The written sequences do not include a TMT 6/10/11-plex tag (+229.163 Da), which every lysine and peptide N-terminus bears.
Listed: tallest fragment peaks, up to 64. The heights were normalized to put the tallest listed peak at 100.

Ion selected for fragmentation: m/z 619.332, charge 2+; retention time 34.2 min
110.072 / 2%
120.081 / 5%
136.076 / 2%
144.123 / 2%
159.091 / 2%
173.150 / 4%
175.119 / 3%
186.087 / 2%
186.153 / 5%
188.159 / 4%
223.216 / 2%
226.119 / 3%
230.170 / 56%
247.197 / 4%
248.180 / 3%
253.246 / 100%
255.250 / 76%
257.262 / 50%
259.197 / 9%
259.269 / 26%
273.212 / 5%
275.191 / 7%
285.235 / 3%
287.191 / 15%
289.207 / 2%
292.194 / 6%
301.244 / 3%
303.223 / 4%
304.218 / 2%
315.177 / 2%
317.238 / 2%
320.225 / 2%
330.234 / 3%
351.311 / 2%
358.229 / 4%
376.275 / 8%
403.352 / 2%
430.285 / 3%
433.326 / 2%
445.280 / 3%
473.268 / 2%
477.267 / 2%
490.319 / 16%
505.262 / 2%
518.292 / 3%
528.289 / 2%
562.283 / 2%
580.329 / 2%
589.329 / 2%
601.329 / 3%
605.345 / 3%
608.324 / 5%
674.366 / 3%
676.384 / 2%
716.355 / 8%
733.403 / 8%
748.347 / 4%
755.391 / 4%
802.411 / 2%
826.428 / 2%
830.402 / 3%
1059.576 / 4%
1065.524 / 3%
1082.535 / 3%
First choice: GW[+31.9898]GADNK, possible
Precursor neutral mass: 1236.649 Da
Identified fragments:
376.275 → y(1)
490.319 → y(2)
605.345 → y(3)
676.384 → y(4)
733.403 → y(5)
287.191 → b(1)
505.262 → b(2)
562.283 → b(3)
748.347 → b(5)
259.197 → a(1)
477.267 → a(2)
159.091 → Imm-W
230.170 → whole tag

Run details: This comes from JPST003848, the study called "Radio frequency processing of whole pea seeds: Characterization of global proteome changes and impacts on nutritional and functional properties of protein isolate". The sample under study is from Lathyrus oleraceus subsp. oleraceus. Sample conditions: material: seed protein isolate. Cleaved with trypsin. The peptides were measured on Q Exactive.